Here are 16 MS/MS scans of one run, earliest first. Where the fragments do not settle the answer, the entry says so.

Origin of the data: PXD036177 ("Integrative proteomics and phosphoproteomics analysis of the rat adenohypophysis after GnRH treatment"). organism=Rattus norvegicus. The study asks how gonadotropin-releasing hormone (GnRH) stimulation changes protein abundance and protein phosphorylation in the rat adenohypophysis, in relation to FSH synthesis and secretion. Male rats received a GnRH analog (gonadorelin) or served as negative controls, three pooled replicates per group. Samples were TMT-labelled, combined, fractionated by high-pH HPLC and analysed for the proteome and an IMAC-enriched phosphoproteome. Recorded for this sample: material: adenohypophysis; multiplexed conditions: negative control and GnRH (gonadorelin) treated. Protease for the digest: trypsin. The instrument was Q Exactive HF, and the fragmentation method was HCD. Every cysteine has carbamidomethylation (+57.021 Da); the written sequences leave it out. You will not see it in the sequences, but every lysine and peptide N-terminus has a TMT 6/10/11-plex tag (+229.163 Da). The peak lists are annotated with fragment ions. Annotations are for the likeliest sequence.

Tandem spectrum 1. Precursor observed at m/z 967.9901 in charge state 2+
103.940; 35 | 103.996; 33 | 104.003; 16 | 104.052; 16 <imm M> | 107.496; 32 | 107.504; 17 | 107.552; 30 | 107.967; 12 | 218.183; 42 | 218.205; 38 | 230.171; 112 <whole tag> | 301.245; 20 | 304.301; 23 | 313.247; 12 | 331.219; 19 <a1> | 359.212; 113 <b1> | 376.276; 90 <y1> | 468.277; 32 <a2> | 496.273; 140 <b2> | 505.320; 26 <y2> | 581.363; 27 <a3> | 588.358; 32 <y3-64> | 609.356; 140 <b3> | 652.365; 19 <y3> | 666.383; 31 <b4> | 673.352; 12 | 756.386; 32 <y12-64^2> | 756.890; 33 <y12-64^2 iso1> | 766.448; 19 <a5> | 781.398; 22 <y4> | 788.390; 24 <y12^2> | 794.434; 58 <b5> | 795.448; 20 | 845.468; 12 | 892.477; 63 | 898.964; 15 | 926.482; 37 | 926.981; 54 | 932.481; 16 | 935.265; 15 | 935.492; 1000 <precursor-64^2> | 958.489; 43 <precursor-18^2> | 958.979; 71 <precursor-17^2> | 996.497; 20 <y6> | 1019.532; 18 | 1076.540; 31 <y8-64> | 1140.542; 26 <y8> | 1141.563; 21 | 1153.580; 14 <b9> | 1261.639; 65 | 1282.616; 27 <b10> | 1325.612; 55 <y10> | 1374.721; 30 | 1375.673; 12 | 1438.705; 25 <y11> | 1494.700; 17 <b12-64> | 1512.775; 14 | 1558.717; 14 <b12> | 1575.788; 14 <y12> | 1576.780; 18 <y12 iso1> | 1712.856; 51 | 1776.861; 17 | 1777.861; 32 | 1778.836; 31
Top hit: EHLGQGSSQEM(+15.99)EK with an M+1 precursor (firm, 99%)
Calculated monoisotopic mass: 1932.9617 Da
Explained intensity: 74%
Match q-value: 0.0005
Order not fixed by the main ion series: G6-S7, S8-Q9

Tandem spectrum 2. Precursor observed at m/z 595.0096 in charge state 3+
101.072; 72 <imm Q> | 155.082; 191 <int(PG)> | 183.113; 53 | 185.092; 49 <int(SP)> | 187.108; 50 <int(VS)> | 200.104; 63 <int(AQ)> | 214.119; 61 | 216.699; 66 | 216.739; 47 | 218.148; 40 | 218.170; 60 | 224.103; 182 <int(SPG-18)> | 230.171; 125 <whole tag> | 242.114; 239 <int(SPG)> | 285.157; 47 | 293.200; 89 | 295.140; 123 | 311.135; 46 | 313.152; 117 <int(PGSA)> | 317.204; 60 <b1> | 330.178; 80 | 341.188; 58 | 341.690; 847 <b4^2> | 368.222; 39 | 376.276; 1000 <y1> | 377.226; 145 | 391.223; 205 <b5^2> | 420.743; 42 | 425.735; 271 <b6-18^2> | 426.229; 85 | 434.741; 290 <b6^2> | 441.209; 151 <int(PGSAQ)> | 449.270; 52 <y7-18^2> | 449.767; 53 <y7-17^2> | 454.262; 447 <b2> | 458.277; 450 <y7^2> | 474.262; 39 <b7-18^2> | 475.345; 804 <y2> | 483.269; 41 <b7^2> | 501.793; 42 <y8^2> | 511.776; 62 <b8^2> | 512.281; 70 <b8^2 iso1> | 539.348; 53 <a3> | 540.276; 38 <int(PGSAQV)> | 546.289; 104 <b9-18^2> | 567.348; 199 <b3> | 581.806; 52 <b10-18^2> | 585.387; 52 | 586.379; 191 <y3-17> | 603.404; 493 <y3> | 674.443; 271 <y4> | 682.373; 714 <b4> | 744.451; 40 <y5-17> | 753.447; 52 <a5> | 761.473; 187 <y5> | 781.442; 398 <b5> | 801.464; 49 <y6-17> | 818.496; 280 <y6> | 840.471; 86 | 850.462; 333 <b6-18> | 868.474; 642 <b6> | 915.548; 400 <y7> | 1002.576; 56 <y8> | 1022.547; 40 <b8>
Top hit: SHIDVSPGSAQVK (firm, 99%)
Calculated monoisotopic mass: 1782.0041 Da
Explained intensity: 90%
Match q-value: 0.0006
Order not fixed by the main ion series: none

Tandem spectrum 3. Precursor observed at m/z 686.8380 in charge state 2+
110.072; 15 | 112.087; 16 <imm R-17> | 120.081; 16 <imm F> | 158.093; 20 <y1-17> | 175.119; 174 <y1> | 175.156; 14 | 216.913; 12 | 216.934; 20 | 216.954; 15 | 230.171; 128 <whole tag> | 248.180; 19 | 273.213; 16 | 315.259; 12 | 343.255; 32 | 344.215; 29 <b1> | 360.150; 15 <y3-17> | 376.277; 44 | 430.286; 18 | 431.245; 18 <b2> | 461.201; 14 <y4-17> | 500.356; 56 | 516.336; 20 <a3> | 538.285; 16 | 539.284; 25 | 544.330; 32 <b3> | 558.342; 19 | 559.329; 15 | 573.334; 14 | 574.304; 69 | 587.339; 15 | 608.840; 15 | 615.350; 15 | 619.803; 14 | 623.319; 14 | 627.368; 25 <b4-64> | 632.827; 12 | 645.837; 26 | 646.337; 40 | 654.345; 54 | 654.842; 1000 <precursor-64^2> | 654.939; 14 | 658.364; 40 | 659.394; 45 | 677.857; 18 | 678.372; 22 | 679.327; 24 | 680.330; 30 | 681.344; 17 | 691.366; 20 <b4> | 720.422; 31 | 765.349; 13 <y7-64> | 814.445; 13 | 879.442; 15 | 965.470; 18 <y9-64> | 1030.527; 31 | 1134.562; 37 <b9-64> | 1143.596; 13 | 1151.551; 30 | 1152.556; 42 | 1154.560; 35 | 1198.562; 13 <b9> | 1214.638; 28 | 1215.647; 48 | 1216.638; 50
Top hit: NSLM(+15.99)FGTSDR (tentative, 45%)

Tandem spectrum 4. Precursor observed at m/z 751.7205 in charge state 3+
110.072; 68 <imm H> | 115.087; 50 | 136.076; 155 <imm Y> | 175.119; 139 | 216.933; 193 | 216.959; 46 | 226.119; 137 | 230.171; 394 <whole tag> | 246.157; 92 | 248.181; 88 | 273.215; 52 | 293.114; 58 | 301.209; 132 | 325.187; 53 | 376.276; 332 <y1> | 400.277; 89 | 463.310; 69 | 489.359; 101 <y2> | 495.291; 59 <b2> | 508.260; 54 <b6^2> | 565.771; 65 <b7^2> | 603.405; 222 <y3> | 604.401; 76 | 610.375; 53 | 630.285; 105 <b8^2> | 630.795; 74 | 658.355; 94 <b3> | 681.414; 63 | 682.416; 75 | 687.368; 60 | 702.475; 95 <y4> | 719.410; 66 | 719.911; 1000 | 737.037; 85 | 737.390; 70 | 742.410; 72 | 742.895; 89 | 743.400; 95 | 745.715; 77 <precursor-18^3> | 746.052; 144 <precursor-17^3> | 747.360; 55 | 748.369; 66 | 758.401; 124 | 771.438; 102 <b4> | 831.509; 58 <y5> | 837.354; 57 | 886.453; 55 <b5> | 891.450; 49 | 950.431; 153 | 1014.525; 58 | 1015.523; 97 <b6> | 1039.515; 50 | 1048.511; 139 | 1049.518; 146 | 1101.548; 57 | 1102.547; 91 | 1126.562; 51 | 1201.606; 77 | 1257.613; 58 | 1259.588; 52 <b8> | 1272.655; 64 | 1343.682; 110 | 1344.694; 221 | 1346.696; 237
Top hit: HQYIN(+0.98)EDEYEVNLK (firm, 98%)
Calculated monoisotopic mass: 2252.1367 Da
Explained intensity: 32%
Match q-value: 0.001
Order not fixed by the main ion series: H1-Q2

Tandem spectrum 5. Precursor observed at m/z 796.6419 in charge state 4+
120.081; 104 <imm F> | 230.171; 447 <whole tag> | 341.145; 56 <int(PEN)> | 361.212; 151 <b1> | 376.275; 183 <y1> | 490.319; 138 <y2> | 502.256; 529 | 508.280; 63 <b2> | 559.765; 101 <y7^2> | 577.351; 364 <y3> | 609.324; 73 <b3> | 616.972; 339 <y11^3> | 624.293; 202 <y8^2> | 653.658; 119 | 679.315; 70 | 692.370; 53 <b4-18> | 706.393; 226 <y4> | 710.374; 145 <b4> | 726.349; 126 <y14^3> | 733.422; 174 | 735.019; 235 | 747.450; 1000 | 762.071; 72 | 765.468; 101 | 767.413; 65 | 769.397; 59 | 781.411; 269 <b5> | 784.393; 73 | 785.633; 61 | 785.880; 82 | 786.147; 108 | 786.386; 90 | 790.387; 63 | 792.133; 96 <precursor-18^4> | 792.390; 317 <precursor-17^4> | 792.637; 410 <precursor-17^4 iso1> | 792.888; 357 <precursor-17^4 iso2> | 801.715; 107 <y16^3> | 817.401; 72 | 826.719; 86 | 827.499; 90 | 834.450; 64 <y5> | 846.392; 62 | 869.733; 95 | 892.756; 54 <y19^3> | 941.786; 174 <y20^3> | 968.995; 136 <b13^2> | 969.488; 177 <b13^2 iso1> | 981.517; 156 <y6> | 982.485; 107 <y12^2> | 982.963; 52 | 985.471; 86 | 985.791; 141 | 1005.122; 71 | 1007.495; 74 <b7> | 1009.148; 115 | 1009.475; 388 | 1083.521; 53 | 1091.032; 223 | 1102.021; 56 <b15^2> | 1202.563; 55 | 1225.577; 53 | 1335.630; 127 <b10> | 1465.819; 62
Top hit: MFTTAPENVDKEDEDFQESNK + a sodium ion in place of a proton (+21.982 Da) (site open) (good, 90%)

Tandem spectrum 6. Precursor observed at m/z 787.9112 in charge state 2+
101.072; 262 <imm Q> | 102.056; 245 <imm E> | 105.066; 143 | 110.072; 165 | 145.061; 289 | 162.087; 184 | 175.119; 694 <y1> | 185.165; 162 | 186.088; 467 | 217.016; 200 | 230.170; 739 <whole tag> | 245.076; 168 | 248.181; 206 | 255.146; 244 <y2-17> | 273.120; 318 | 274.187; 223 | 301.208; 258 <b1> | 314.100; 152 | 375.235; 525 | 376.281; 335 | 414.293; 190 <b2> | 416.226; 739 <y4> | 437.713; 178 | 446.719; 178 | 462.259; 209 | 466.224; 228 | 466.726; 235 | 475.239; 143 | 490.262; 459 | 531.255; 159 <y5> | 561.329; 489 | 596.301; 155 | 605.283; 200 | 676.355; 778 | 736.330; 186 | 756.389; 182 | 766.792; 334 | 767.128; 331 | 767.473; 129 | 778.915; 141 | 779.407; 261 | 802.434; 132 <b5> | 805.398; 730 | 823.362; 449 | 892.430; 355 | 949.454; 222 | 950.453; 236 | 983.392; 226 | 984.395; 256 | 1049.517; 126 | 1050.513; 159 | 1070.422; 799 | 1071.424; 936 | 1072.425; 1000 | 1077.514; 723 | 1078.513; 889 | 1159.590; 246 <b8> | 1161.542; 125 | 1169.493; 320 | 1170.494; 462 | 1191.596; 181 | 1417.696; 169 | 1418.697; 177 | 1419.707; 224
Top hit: ALMQELEDGSPR (firm, 99%)
Calculated monoisotopic mass: 1573.7973 Da
Explained intensity: 19%
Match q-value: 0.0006
Order not fixed by the main ion series: M3-E5, L6-E7, G9-P11

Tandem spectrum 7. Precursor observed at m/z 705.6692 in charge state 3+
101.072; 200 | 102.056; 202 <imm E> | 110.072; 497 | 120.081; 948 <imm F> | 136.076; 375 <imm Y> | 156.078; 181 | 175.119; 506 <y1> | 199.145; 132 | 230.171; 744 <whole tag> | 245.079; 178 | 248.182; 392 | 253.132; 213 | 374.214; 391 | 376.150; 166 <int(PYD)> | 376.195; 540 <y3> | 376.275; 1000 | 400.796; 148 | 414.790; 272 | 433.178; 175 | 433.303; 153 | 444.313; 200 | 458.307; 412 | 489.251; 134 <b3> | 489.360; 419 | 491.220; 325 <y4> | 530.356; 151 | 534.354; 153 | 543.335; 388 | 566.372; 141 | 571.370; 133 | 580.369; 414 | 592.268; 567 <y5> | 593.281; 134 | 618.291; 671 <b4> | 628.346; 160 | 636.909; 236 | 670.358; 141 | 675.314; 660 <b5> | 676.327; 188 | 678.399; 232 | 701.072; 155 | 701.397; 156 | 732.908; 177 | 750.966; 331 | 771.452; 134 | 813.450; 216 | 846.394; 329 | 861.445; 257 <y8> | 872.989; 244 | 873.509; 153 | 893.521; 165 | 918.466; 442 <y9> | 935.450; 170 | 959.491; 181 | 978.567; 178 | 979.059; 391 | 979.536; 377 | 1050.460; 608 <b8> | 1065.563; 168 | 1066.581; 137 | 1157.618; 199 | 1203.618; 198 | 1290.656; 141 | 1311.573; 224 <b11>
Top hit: SDGEGPYDFGGVLTN(+0.98)SNR (good, 90%) or SDGEGPYDFGGVLTNSN(+0.98)R (speculative, 5%)
Calculated monoisotopic mass: 2113.9755 Da
Explained intensity: 39%
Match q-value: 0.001
Order not fixed by the main ion series: S1-G3, P6-D8, V12-L13, S16-N17

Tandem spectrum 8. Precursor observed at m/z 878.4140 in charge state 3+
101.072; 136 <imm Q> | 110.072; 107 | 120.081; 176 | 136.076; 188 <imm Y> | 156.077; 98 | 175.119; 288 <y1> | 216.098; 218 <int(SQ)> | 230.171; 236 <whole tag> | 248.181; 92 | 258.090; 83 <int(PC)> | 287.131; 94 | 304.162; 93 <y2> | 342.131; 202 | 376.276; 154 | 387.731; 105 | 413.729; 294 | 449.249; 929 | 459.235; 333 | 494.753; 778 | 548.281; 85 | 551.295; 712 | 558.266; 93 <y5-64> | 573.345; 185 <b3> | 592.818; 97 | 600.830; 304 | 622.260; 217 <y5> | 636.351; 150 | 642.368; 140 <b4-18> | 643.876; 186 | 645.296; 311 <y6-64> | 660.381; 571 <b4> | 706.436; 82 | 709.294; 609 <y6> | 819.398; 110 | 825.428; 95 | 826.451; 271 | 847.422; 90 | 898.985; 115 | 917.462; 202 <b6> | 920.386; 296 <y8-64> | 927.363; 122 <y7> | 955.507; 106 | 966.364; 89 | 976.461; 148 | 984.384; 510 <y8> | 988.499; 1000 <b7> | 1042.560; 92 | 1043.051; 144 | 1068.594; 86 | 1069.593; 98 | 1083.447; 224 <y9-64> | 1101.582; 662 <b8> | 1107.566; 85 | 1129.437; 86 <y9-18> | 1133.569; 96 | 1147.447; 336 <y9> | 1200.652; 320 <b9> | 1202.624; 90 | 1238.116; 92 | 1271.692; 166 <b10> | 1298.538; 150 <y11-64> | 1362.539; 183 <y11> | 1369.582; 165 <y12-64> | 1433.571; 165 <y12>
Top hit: LTESPCALVASQYGW(+31.99)SGNM(+15.99)ER (good, 90%)
Calculated monoisotopic mass: 2632.2100 Da
Explained intensity: 54%
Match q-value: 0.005
Order not fixed by the main ion series: L1-E3, P5-C6, S11-Q12, G17-M19

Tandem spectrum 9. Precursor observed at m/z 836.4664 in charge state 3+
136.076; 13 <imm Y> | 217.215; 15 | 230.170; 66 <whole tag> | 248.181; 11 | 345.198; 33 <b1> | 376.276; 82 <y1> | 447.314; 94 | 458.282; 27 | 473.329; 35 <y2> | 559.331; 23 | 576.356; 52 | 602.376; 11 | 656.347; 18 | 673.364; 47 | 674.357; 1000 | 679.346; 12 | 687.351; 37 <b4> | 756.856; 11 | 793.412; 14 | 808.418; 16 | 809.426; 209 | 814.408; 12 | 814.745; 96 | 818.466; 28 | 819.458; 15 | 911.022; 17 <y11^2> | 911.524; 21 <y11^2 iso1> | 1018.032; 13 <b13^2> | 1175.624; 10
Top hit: N(+0.98)NLDPDSQYTLWKPK (fair, 70%)

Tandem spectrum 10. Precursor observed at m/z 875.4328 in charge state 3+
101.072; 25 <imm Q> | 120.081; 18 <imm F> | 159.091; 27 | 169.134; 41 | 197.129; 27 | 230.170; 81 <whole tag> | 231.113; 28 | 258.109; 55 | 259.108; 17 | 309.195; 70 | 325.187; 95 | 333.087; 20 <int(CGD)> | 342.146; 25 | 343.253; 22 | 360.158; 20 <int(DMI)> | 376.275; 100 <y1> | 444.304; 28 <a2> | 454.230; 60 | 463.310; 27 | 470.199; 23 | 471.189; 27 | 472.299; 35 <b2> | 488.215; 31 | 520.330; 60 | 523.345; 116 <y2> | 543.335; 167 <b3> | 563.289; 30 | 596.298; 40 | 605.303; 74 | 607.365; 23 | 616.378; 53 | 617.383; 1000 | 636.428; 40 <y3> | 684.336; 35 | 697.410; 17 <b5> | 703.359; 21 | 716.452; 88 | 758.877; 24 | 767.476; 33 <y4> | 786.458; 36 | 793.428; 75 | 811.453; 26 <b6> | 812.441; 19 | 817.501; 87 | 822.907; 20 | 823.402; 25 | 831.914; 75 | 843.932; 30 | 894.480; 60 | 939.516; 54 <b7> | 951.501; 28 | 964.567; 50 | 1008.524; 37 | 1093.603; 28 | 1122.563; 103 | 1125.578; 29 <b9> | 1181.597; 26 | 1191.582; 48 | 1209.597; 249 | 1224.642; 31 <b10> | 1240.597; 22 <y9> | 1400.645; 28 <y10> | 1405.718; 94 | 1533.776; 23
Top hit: EIAPGNQN(+0.98)AVCGDEGDMIFK (fair, 65%) or EIAPGN(+0.98)QNAVCGDEGDMIFK (speculative, 20%) or EIAPGNQ(+0.98)NAVCGDEGDMIFK (speculative, 15%)

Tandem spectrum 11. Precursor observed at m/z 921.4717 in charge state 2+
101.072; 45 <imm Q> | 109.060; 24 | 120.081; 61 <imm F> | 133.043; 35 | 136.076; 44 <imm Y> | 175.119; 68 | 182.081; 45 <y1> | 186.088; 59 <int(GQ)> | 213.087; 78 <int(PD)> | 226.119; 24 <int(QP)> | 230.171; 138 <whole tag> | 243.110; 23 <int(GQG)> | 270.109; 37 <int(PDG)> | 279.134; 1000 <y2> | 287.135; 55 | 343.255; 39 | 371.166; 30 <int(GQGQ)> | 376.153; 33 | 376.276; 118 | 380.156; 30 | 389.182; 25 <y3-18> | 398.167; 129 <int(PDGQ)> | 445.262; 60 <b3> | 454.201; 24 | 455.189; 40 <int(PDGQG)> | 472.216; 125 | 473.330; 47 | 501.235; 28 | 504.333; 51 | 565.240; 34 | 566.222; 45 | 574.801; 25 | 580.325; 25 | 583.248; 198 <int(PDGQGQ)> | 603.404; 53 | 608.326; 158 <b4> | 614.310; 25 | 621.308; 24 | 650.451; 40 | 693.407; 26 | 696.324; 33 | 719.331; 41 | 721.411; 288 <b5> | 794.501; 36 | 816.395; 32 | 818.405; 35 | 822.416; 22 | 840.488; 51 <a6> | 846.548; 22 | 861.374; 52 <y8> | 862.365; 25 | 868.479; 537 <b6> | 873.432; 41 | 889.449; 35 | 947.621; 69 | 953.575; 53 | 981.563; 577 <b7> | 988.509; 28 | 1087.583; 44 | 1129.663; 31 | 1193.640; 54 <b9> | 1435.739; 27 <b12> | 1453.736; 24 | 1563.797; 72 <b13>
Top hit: SGAYLFLPDGQGQPY (firm, 99%)
Calculated monoisotopic mass: 1840.9199 Da
Explained intensity: 71%
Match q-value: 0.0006
Order not fixed by the main ion series: S1-A3, P8-D9, G10-G12

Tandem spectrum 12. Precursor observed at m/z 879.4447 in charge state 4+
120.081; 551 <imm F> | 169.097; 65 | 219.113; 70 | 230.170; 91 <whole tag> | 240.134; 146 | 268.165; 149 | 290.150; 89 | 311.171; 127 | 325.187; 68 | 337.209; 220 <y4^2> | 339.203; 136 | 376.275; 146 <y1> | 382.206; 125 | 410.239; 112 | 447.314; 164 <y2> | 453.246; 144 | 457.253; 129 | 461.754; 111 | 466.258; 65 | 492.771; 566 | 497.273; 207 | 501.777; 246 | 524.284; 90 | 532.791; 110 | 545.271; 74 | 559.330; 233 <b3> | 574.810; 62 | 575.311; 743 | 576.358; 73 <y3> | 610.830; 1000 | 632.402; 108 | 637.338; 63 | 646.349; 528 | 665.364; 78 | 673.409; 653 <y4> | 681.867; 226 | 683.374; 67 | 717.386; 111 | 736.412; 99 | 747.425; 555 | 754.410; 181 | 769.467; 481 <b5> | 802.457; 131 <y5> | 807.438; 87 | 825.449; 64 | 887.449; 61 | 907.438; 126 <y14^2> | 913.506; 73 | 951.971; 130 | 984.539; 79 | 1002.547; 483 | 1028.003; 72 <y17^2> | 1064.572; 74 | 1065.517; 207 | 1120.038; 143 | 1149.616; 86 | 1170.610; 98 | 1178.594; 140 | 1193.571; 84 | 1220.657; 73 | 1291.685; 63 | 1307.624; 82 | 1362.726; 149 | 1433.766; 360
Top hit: SLEPLPSSGTDFGALGEEAEFVEVEPEAK, carrying a sodium ion in place of a proton (+21.982 Da) at an undetermined site (tentative, 40%)

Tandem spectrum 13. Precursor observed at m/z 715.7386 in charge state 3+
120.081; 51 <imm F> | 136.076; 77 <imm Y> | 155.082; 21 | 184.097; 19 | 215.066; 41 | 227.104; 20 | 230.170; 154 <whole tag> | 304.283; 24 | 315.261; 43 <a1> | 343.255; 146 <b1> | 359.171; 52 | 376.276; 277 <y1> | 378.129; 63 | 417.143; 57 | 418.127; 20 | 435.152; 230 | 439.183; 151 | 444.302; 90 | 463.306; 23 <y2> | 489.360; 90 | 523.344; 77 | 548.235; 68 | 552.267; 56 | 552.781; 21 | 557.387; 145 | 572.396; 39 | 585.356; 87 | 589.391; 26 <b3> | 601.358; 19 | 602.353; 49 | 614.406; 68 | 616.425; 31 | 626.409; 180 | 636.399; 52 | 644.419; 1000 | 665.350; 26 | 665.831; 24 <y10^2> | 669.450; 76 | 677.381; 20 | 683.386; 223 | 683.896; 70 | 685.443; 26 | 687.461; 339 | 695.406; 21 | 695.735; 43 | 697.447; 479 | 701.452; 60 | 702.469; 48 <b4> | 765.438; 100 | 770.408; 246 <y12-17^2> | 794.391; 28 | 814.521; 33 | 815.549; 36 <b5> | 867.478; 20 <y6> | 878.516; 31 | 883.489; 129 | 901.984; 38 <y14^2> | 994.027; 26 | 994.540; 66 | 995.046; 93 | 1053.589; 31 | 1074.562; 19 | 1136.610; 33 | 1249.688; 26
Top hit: LFVLLPEQSPGSYSK and a sodium ion in place of a proton (+21.982 Da), position not fixed by the fragments (good, 90%)

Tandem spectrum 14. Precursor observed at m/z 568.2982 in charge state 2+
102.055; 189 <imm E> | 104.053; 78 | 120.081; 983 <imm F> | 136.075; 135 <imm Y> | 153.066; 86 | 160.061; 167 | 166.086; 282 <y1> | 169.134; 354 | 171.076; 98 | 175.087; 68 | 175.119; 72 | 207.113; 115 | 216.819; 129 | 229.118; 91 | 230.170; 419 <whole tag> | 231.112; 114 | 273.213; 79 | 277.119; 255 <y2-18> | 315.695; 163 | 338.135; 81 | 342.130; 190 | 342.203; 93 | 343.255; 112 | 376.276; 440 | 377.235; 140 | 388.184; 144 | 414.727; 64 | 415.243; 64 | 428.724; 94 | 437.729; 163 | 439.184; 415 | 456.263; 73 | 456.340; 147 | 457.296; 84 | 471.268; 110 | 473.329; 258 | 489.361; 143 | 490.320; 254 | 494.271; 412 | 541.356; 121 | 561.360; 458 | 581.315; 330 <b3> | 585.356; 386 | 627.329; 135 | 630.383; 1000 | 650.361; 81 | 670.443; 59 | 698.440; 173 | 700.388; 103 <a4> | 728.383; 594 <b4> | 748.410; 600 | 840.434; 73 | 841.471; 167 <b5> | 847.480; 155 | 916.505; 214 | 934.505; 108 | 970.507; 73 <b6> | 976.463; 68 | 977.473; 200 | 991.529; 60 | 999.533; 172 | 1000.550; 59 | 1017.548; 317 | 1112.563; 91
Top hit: TSYFIEF (good, 90%)
Calculated monoisotopic mass: 1134.5800 Da
Explained intensity: 27%
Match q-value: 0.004
Order not fixed by the main ion series: T1-Y3

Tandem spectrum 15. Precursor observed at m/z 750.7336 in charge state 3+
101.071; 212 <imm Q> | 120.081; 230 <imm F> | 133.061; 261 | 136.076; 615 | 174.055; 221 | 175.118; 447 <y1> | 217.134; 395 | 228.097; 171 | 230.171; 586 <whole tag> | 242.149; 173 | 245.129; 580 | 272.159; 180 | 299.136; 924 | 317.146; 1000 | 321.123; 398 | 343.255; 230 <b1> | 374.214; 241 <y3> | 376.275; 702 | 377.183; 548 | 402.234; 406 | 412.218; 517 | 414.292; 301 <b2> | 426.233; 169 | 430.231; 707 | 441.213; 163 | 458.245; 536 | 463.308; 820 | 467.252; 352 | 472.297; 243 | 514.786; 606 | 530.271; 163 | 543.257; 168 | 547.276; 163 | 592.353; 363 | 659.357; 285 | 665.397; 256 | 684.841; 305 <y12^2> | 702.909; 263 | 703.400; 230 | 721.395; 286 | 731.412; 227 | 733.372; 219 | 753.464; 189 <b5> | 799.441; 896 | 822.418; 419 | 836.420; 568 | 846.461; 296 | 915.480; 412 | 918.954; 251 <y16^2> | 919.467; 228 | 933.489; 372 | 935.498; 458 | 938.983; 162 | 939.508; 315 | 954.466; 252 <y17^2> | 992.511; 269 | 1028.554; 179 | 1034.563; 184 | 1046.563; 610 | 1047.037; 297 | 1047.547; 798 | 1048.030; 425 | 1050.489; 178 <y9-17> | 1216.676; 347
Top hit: IAPLEEGMLPFNLAEAQR with a sodium ion in place of a proton (+21.982 Da) (unlocalised) (speculative, 25%)

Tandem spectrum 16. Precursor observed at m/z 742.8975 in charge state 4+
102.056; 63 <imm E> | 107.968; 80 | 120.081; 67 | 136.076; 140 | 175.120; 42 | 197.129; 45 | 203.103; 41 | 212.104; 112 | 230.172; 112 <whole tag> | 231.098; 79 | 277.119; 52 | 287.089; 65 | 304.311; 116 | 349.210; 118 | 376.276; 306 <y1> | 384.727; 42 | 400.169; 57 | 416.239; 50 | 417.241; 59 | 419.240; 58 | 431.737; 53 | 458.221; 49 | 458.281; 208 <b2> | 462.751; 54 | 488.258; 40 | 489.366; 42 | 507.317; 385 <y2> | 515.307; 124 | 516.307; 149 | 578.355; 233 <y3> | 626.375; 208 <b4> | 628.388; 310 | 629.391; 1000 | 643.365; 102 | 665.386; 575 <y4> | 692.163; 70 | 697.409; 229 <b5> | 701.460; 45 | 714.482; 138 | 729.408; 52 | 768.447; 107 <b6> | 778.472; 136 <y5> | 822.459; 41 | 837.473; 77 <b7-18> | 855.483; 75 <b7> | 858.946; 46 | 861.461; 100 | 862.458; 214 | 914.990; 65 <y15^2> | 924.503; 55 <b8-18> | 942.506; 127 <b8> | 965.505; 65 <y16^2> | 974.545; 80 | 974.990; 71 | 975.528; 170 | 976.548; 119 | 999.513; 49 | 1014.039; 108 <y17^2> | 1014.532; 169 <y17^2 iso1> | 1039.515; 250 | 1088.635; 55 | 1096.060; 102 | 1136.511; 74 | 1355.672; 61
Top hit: LDPAAASSPTGESVISVDELISAMK and a sodium ion in place of a proton (+21.982 Da), position not fixed by the fragments (good, 90%)